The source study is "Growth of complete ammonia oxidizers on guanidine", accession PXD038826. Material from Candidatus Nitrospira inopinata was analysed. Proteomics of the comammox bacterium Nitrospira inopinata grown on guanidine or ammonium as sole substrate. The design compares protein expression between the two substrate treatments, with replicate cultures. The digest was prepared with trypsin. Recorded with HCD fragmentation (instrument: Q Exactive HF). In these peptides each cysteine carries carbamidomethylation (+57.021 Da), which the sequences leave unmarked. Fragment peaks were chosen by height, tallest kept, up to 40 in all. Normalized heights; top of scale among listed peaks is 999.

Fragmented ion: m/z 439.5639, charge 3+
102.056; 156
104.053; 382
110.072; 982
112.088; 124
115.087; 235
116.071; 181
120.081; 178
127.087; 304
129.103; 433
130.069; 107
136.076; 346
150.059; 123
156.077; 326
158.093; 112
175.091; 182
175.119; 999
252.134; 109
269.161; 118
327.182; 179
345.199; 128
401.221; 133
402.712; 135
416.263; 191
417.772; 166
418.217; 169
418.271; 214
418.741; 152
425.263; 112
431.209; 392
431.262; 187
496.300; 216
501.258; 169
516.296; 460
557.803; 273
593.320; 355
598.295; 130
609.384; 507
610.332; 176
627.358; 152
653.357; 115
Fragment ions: 175.119 y1 | 416.263 y3 | 401.221 y6^2+ | 501.258 y8^2+ | 557.803 y9^2+ | 593.320 y10^2+ | 158.093 y1-17 | 175.091 a2 | 102.056 imm. E | 104.053 imm. M | 112.088 imm. R-17
First choice: MALAENRDLQR
Chance of being right: 0.99
Modified residues: none
Molecular formula: C53H93N19O18S
Theoretical neutral mass: 1315.6667 Da
Mass error: +2.4 ppm
Intensity explained: 30%
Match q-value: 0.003
Protein match: Outer membrane protein OprM (oprM, A0A0S4KS28)
Measured neutral mass: 1315.670 Da
Stretches of unproven order: A4-E5, N6-D8, L9-Q10